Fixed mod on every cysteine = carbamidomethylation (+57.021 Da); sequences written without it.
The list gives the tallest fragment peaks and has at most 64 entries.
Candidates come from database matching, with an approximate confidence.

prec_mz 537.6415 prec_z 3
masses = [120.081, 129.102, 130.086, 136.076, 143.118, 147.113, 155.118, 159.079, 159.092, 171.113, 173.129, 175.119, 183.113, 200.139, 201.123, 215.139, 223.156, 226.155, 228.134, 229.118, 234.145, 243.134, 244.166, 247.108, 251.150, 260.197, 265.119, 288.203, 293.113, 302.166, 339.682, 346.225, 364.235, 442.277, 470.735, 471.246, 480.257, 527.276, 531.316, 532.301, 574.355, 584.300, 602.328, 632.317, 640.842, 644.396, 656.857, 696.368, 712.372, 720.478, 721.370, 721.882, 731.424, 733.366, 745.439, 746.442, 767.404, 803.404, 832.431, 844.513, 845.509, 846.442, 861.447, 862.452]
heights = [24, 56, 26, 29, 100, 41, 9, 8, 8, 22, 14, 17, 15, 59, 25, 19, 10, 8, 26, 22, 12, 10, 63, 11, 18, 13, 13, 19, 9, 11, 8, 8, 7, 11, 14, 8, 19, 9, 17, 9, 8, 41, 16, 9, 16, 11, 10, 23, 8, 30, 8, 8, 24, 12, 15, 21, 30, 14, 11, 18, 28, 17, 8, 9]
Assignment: HIISSTGALSLSTVPK
ID confidence: secure, 99%
Also possible: n/a
Mods: none; Formula: C71H123N19O23; Calculated monoisotopic mass: 1609.9039 Da; Precursor mass error: -0.8 ppm; Backbone bonds with an ion: 9 of 15; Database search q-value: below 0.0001; Source protein: Dihydrolipoyl dehydrogenase (NEMVEDRAFT_v1g177276, A7RFT6); Species: Nematostella vectensis; Observed mass: 1609.903 Da; Residues whose order the peaks leave open: H1-I2, S4-G7, S12-V14
Fragment assignments:
y1-H2O	129.102
y1-NH3	130.086
y1	147.113
a2	223.156
y2-H2O	226.155
y2	244.166
b2	251.150
b7-H2O++	339.682
b3-H2O	346.225
b3	364.235
y5	531.316
y6	644.396
b7	696.368
y7	731.424
b8	767.404
y8	844.513

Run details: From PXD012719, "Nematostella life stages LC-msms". Organism(s): Nematostella vectensis. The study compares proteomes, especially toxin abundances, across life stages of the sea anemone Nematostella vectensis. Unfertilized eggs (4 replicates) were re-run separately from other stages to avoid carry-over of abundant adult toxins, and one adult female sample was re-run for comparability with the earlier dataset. The proteins had been digested by trypsin. Mass spectrometer Q Exactive, fragmentation HCD.